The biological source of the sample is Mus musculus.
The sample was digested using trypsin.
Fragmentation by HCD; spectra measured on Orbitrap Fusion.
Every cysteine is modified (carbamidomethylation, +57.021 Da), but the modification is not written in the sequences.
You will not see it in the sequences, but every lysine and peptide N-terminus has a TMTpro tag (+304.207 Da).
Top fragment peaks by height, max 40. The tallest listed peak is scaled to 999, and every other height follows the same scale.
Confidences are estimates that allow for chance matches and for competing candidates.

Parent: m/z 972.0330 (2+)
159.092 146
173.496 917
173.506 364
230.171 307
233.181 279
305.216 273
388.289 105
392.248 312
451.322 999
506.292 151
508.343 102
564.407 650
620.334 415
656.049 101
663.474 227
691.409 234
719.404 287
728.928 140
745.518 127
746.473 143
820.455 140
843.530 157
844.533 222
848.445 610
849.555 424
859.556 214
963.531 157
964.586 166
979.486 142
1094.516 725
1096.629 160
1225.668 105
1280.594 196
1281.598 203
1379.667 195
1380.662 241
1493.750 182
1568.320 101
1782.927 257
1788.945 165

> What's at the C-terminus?
K = lysine.

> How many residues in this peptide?
11 residues long.

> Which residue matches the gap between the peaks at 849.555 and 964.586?
Delta = 115.031; match: aspartate (D) (residue mass 115.027).

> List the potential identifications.
#1 SNNVEMDWVLK (confident, 99%)

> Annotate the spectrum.
159.092 (imm(W)), 305.216 (cleaved tag), 392.248 (b1), 451.322 (y1), 506.292 (b2), 564.407 (y2), 620.334 (b3), 663.474 (y3), 691.409 (a4), 719.404 (b4), 820.455 (a5), 848.445 (b5), 849.555 (y4), 963.531 (precursor-NH3++), 964.586 (y5), 979.486 (b6), 1094.516 (b7), 1280.594 (b8), 1281.598 (b8 iso1), 1379.667 (b9), 1380.662 (b9 iso1)

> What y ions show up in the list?
y1, y2, y3, y4 and y5.

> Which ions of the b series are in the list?
b1, b2, b3, b4, b5, b6, b7, b8 and b9.

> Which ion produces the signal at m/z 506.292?
m/z: 506.292 | Ion: b2 | Description: the first 2 residues (SN), charge 1+